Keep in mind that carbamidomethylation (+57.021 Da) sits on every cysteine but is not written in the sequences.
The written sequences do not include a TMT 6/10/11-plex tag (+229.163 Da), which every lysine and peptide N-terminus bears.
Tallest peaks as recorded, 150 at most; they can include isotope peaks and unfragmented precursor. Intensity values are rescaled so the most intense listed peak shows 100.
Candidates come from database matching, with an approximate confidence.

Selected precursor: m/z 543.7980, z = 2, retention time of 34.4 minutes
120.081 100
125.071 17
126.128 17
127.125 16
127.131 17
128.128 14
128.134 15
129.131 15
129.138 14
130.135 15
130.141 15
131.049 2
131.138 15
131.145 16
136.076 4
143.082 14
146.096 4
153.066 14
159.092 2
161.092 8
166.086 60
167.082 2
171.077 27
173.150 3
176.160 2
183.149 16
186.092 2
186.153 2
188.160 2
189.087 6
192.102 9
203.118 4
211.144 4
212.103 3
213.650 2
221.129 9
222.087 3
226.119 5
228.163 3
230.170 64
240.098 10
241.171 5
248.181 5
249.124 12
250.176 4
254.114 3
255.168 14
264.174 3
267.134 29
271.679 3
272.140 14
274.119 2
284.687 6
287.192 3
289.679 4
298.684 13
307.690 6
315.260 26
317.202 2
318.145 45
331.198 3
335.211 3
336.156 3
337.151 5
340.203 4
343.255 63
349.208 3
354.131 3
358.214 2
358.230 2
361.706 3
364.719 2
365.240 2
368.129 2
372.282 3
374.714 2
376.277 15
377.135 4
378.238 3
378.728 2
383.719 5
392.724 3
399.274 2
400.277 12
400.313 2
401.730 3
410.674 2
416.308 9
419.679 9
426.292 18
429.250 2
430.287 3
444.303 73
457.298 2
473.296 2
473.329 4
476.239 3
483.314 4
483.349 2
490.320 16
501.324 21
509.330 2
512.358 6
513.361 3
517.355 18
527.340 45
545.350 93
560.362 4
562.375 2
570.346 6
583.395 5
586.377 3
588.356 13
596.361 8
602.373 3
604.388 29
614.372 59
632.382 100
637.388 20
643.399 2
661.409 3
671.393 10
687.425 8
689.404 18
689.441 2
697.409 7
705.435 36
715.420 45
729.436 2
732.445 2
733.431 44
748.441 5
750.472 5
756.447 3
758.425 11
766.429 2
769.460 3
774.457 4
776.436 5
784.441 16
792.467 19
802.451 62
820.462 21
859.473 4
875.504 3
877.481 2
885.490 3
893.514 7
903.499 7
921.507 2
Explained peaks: 166.086 [y1 +F]; 267.134 [y2 +T]; 343.255 [b1 +L]; 444.303 [b2 +T]; 632.382 [b4 +TS]; 733.431 [b5 +T]; 820.462 [b6 +S]; 921.507 [b7 +T]; 249.124 [y2-18]; 336.156 [y3-18]; 426.292 [b2-18]; 527.340 [b3-18]; 614.372 [b4-18]; 715.420 [b5-18]; 802.451 [b6-18]; 903.499 [b7-18]; 315.260 [a1]; 416.308 [a2]; 517.355 [a3]; 604.388 [a4]; 705.435 [a5]; 792.467 [a6]; 893.514 [a7]; 161.092 [int TS-28]; 171.077 [int TS-18]; 189.087 [int TS]; 120.081 [F immonium]; 230.170 [whole tag]; 126.128 [tag reporter]; 127.125 [tag reporter]; 127.131 [tag reporter]; 128.128 [tag reporter]; 128.134 [tag reporter]; 129.131 [tag reporter]; 129.138 [tag reporter]; 130.135 [tag reporter]; 130.141 [tag reporter]; 131.138 [tag reporter]; 131.145 [tag reporter]
ID: LTTSTSTF
Match probability: 99%
Molecular formula: C45[13C]4H80N9[15N]O17; Mass error: +0.6 ppm; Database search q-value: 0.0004; Residues the ladder does not order: T3-S4

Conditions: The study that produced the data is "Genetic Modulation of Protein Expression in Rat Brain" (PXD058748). organism=Rattus norvegicus. Enzyme used for proteolysis: trypsin. Precursors were fragmented using HCD; instrument: Orbitrap Fusion.